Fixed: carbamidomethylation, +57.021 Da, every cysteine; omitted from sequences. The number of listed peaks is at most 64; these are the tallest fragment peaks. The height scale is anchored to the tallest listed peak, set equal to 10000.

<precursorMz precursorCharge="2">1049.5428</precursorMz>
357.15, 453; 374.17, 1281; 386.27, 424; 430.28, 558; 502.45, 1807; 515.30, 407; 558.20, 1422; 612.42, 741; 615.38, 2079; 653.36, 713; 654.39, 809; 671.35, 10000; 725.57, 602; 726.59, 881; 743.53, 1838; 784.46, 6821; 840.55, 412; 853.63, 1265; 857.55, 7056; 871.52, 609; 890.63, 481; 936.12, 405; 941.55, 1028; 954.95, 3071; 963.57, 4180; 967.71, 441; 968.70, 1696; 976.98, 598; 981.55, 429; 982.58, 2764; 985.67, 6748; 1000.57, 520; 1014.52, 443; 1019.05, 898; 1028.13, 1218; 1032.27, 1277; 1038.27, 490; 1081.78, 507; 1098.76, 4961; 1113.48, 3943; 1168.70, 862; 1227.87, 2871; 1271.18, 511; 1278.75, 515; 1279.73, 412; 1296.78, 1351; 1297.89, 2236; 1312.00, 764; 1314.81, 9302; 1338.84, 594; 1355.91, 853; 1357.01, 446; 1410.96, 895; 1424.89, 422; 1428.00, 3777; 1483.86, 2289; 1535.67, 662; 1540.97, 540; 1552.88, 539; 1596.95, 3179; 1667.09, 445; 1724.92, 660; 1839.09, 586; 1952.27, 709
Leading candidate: (carb)-EGAEQIISEIQNQLQNLK
Match confidence: fairly confident, 90%
Runners-up: none
Theoretical neutral mass: 2097.0702 Da; Precursor error: +0.4 ppm; Intensity explained: 85%; Bonds covered: 15 of 17; Source protein: Transition state regulatory protein AbrB (abrB, P08874); Residues: 79-96; Species: Bacillus subtilis
Fragment annotation: 374.17 is y3; 430.28 is b4; 502.45 is y4; 558.20 is b5; 615.38 is y5; 653.36 is b6-H2O; 654.39 is b6-NH3; 671.35 is b6; 725.57 is y6-H2O; 726.59 is y6-NH3; 743.53 is y6; 784.46 is b7; 840.55 is y7-NH3; 853.63 is b8-H2O; 857.55 is y7; 871.52 is b8; 890.63 is y15-H2O²⁺; 963.57 is y17²⁺; 967.71 is y8-H2O; 968.70 is y8-NH3; 982.58 is b9-H2O; 985.67 is y8; 1000.57 is b9; 1081.78 is y9-NH3; 1098.76 is y9; 1113.48 is b10; 1227.87 is y10; 1296.78 is y11-H2O; 1297.89 is y11-NH3; 1314.81 is y11; 1338.84 is b12-NH3; 1355.91 is b12; 1357.01 is b12 13C; 1410.96 is y12-NH3; 1428.00 is y12; 1483.86 is b13; 1540.97 is y13; 1596.95 is b14; 1724.92 is b15; 1839.09 is b16; 1952.27 is b17

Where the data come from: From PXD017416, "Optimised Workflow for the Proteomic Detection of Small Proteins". The analysed material came from Bacillus subtilis subsp. subtilis str. 168. Sample details: strain: 168 trp+; material: cells; extract: Lys-C digest; method: LTQ Orbitrap Elite, CID. Fragmented by CID. The fragment scans are low resolution (about ±0.5 m/z).